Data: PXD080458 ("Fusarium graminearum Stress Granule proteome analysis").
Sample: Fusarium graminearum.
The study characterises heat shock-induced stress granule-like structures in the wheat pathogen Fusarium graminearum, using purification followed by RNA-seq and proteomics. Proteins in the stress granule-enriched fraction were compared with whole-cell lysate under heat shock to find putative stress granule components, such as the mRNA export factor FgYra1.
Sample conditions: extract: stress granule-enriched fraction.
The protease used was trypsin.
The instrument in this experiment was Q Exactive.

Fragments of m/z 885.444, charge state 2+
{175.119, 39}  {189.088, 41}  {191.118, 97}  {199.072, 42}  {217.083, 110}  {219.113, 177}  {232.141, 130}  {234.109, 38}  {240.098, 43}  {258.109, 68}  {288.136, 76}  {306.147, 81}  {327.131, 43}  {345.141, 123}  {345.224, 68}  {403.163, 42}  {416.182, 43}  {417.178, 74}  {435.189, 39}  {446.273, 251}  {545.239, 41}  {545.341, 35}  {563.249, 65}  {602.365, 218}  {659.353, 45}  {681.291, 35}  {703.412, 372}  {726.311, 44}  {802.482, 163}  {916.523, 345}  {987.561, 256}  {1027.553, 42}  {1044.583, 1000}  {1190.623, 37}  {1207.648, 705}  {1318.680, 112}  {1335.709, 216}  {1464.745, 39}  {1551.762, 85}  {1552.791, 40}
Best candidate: FASEQYGANVTGVTLGR (0.99)
Modified residues: none
Chemical formula: C77H120N22O26
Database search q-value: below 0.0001
Source protein: Sphingolipid C9-methyltransferase 2 (MT2, I1RNL0)
Position in protein: 275-291
Taxon: Gibberella zeae
Peak identities: y1 = 175.119, y2 = 232.141, y3 = 345.224, y4 = 446.273, y5 = 545.341, y6 = 602.365, y7 = 703.412, y8 = 802.482, y9 = 916.523, y10 = 987.561, y11 = 1044.583, y12 = 1207.648, y13 = 1335.709, y14 = 1464.745, b2 = 219.113, b3 = 306.147, b4 = 435.189, b5 = 563.249, b6 = 726.311, y11-NH3 = 1027.553, y12-NH3 = 1190.623, y13-NH3 = 1318.680, y13-H2O^2 = 659.353, b3-H2O = 288.136, b4-H2O = 417.178, b5-H2O = 545.239, a2 = 191.118, SE-CO internal = 189.088, SE-H2O internal = 199.072, SE internal = 217.083, EQ-H2O internal = 240.098, EQ internal = 258.109, SEQ-H2O internal = 327.131, SEQ internal = 345.141, ASEQ internal = 416.182